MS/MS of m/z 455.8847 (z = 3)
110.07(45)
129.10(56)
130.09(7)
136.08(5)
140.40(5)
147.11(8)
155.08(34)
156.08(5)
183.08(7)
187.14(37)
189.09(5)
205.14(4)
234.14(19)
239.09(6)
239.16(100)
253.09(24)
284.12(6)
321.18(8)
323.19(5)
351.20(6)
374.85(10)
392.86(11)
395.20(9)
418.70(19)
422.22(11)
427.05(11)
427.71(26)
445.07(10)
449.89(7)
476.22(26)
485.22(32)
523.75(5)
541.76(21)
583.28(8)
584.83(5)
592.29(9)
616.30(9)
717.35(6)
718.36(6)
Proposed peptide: (pyro)-QATLDHTGHTSSK
Confidence: 99%
Molecular formula: C56H88N18O22; Monoisotopic mass: 1364.6321 Da; Mass error: +0.2 ppm; Share of listed intensity explained: 62%; Organism: Homo sapiens; Observed mass: 1364.632 Da; Residues whose order the peaks leave open: Q1-A2, G8-H9
Fragment annotation: 147.11 (y1); 234.14 (y2); 321.18 (y3); 422.22 (y4); 616.30 (y6); 717.35 (y7); 427.71 (y8++); 485.22 (y9++); 541.76 (y10++); 592.29 (y11++); 395.20 (y11+++); 183.08 (b2); 284.12 (b3); 129.10 (y1-H2O); 130.09 (y1-NH3); 418.70 (y8-H2O++); 476.22 (y9-H2O++); 583.28 (y11-H2O++); 155.08 (a2); 189.09 (int. TS); 253.09 (int. DH); 110.07 (Imm-H)

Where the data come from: In terms of species, the sample is from Homo sapiens. The sample: material: urine; clinical group: healthy; extract: protein fraction (ultrafiltration retentate, digested); fraction: fraction 7-9; method: LC-MS/MS, Q Exactive. Tandem mass spectra were obtained by HCD.